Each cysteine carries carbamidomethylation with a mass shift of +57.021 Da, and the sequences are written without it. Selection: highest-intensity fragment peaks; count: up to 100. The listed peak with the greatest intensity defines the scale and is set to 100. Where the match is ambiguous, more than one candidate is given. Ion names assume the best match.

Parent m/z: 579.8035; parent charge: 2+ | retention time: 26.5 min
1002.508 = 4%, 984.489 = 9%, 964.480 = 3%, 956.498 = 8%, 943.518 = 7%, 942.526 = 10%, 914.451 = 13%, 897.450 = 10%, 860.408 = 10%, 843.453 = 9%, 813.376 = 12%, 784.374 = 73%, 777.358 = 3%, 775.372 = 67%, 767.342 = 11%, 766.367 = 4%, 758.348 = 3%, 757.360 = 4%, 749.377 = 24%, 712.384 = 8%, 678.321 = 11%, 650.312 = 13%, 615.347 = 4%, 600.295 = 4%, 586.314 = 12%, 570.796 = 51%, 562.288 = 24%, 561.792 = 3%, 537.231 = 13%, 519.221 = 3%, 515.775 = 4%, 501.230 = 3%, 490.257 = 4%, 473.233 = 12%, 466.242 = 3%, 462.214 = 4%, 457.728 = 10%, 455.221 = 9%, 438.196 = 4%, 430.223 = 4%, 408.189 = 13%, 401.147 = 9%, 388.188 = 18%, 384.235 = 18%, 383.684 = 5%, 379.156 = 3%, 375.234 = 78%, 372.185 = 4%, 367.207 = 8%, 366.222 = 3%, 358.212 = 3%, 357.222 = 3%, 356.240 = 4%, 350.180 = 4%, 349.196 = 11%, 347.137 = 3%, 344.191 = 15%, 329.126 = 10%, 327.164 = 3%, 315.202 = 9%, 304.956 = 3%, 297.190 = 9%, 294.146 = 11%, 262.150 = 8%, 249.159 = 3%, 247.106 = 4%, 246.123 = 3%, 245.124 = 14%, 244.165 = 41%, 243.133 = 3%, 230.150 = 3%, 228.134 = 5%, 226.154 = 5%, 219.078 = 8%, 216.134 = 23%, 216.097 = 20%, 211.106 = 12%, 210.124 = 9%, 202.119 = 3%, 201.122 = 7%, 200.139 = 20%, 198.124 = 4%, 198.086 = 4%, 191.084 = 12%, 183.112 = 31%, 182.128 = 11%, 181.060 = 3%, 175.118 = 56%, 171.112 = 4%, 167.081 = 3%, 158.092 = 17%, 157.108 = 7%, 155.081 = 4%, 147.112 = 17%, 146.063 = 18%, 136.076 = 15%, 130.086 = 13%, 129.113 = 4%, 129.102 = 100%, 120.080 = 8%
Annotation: 175.118 = y1 +R, 262.150 = y2 +S, 375.234 = y3 +L, 490.257 = y4 +D, 678.321 = y6 +GM, 775.372 = y7 +P, 388.188 = y7²⁺, 466.242 = y8²⁺ +R, 515.775 = y9²⁺ +V, 228.134 = b2 +QV, 384.235 = b3 +R, 784.374 = b7, 897.450 = b8 +L, 984.489 = b9 +S, 157.108 = y1-H2O, 158.092 = y1-NH3, 245.124 = y2-NH3, 357.222 = y3-H2O, 358.212 = y3-NH3, 473.233 = y4-NH3, 757.360 = y7-H2O, 758.348 = y7-NH3, 914.451 = y8-NH3, 457.728 = y8-NH3²⁺, 210.124 = b2-H2O, 211.106 = b2-NH3, 366.222 = b3-H2O, 367.207 = b3-NH3, 766.367 = b7-H2O, 767.342 = b7-NH3, 383.684 = b7-H2O²⁺, 200.139 = a2, 356.240 = a3, 956.498 = a9, 570.796 = precursor-H2O²⁺, 155.081 = internal PG, 183.112 = internal LS-H2O, 201.122 = internal LS, 401.147 = internal PGMD, 129.113 = immonium R
Top hit: QVRPGMDLSR, 99%
Mods: none
Calculated mass: 1157.5975 Da
Mass error: -4.4 ppm
Share of listed intensity explained: 51%
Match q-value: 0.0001
Source protein: Oxysterol-binding protein-related protein 8 (Osbpl8, B9EJ86)
Residues: 413-422
Taxon: Mus musculus
Another precursor seems to contribute: MSQYLENM[Oxidation]K/2 at m/z 580.26, with 147.112 = y1, 219.078 = b2, 294.146 = y2, 347.137 = b3, 408.189 = y3, 537.231 = y4, 650.312 = y5, 813.376 = y6

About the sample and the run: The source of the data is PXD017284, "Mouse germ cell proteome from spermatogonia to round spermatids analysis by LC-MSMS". Sampled organism(s): Mus musculus. Digestion: trypsin. MS2 spectra: HCD, acquired on Q Exactive HF.